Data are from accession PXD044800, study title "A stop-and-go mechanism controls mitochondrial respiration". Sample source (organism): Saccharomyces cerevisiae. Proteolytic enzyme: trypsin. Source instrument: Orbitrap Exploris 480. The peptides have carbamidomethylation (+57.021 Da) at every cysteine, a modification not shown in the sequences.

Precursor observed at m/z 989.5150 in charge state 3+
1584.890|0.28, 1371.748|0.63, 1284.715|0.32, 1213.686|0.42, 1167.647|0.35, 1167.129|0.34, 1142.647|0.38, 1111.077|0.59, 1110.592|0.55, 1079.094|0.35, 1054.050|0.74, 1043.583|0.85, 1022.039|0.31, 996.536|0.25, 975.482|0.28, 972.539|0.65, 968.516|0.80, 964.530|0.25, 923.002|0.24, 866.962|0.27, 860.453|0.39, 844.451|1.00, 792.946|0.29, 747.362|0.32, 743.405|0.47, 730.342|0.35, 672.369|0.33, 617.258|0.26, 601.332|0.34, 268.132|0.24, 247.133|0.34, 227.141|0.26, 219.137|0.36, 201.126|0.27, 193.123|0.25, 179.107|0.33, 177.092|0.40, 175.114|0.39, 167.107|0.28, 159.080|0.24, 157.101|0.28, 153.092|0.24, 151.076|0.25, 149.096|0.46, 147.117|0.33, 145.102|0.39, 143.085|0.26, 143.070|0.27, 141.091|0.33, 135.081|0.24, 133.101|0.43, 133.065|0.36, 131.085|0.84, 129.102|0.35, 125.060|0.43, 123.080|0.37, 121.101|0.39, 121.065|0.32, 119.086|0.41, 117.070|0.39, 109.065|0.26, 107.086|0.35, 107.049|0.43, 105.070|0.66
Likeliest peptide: (+27.99)-KESNFLIDFLM(+15.99)GGVSAAVAKTAASPIER
Chance of being right: 65%
Competing matches: KES(+27.99)NFLIDFLM(+15.99)GGVSAAVAKTAASPIER (prob. 10%)
Neutral mass: 2965.523 Da
Fragment matches (first sequence):
- y_5, 601.33
- y_6, 672.37
- y_7, 743.41
- y_8, 844.45
- y_9, 972.54
- y_10, 1043.58
- y_11, 1142.65
- y_12, 1213.69
- y_13, 1284.72
- y_14, 1371.75
- y_17, 1584.89
- y_17 2+, 792.95
- y_19 2+, 923.00
- y_20 2+, 996.54
- y_21 2+, 1054.05
- y_22 2+, 1110.59
- y_23 2+, 1167.13
- b_6, 747.36
- b_7, 860.45
- b_8, 975.48
- y_20-CH4SO 2+, 964.53
- b_2-H2O, 268.13
- b_5-NH3, 617.26
- b_6-NH3, 730.34
- a_1, 129.10